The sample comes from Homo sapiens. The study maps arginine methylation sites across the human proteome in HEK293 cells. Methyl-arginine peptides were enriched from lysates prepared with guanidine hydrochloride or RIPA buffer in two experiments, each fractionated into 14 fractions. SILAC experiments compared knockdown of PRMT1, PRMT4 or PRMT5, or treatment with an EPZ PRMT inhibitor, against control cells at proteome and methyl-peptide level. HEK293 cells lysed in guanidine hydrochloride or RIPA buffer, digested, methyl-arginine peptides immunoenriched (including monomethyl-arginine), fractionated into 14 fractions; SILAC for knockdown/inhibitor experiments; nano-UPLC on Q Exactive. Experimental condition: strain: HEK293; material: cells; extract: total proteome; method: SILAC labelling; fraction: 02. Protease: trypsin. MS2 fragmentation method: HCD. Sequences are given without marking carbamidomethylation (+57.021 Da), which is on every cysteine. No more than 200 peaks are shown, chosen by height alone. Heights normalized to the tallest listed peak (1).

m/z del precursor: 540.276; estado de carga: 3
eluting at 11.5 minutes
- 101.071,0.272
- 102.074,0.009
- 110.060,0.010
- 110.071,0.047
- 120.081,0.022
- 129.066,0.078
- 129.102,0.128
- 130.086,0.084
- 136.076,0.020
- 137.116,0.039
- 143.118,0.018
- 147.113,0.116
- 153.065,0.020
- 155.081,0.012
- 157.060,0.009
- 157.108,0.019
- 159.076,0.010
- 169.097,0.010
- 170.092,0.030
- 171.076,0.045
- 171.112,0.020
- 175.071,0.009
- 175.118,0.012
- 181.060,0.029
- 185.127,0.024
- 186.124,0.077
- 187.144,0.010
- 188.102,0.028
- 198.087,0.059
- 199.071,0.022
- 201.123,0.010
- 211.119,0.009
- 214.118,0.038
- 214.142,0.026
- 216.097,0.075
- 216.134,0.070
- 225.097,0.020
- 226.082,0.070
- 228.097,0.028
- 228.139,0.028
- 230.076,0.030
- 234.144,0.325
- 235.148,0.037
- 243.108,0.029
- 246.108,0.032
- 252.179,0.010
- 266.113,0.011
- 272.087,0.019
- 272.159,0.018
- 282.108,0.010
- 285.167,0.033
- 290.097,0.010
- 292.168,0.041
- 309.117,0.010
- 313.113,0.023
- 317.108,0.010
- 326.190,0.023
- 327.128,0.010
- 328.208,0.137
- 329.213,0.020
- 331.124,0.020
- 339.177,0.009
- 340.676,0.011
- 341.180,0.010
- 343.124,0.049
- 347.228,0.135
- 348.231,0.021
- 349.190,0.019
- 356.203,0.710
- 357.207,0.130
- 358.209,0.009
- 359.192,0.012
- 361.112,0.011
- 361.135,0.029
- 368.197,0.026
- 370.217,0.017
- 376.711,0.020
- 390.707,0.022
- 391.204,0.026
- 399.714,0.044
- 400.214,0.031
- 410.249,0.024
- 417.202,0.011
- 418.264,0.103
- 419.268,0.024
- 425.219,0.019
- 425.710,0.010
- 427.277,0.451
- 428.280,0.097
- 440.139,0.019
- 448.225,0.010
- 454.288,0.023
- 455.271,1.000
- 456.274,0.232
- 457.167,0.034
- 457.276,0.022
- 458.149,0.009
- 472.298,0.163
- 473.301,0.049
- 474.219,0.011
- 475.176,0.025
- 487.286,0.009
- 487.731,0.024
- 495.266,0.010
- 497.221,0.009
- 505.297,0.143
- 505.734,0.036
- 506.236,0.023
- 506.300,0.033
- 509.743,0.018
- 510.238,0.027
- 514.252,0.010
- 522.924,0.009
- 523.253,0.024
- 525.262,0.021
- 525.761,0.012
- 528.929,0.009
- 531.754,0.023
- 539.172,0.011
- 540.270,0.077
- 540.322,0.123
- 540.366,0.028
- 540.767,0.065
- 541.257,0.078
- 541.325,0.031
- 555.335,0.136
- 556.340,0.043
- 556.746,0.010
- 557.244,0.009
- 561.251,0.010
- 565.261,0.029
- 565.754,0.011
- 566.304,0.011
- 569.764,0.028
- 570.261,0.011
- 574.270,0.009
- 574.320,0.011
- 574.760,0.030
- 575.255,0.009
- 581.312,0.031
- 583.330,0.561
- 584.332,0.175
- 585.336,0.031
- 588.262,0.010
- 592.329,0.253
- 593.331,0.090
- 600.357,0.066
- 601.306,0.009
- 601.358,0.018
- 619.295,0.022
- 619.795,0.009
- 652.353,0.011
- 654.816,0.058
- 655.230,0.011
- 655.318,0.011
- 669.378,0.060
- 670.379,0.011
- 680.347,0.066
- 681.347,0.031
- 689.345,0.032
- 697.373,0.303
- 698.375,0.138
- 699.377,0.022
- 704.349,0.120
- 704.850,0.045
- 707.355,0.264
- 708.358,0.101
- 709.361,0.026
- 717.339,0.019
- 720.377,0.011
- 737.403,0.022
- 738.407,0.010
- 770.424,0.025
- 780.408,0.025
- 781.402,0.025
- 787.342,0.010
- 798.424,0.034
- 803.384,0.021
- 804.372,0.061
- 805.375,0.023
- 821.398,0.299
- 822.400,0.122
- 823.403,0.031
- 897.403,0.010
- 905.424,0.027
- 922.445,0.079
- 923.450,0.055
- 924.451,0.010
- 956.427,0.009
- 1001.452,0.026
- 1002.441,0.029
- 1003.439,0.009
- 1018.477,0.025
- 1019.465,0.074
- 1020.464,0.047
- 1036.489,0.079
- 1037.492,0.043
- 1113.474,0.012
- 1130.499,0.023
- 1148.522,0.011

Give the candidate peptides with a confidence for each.
RAGAVQNTNDSSALSK
How sure: 99%

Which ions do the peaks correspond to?
101.07 → Imm-Q
102.07 → Imm-Q+i
129.07 → internal AG
129.10 → y1-H2O
130.09 → y1-NH3
143.12 → internal AV-CO
147.11 → y1
157.06 → internal SS-H2O
159.08 → internal SA
170.09 → b4-NH3^2
171.11 → internal AV
175.07 → internal SS
185.13 → internal AL
188.10 → internal NT-CO
198.09 → internal NT-H2O
201.12 → y4-NH3^2
211.12 → b2-NH3
216.10 → internal NT
216.13 → y2-H2O
228.10 → internal SSA-H2O
228.14 → b5^2
230.08 → internal ND
234.14 → y2
235.15 → y2+i
243.11 → internal QN
246.11 → internal SSA
272.09 → internal DSS-H2O
272.16 → internal SAL
285.17 → b3
290.10 → internal DSS
292.17 → b6^2
313.11 → internal TND-H2O
317.11 → internal NDS
328.21 → a4
329.21 → a4+i
331.12 → internal TND
339.18 → b4-NH3
340.68 → b7-NH3^2
347.23 → y3
348.23 → y3+i
349.19 → b7^2
356.20 → b4
357.21 → b4+i
358.21 → b4+2i
359.19 → internal SSAL
361.14 → internal DSSA
390.71 → b8-H2O^2
391.20 → b8-NH3^2
399.71 → b8^2
400.21 → b8^2+i
418.26 → y4
419.27 → y4+i
427.28 → a5
428.28 → a5+i
448.23 → b9-NH3^2
455.27 → b5
456.27 → b5+i
457.28 → b5+2i
487.29 → y5-H2O
505.30 → y5
505.73 → b10-NH3^2
506.24 → b10-NH3^2+i
506.30 → y5+i
509.74 → y10-H2O^2
510.24 → y10-NH3^2
514.25 → b10^2
555.34 → a6
556.34 → a6+i
566.30 → b6-NH3
574.32 → y6-H2O
583.33 → b6
584.33 → b6+i
585.34 → b6+2i
592.33 → y6
593.33 → y6+i
669.38 → a7
670.38 → a7+i
680.35 → b7-NH3
681.35 → b7-NH3+i
689.35 → y7-H2O
697.37 → b7
698.38 → b7+i
699.38 → b7+2i
707.36 → y7
708.36 → y7+i
709.36 → y7+2i
770.42 → a8
780.41 → b8-H2O
798.42 → b8
803.38 → y8-H2O
804.37 → y8-NH3
805.38 → y8-NH3+i
821.40 → y8
822.40 → y8+i
823.40 → y8+2i
905.42 → y9-NH3
922.45 → y9
923.45 → y9+i
924.45 → y9+2i
1018.48 → y10-H2O
1019.47 → y10-NH3
1020.46 → y10-NH3+i
1036.49 → y10
1037.49 → y10+i

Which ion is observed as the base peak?
The ion observed at m/z 455.271 is b5. It represents the first 5 residues (RAGAV), charge 1+.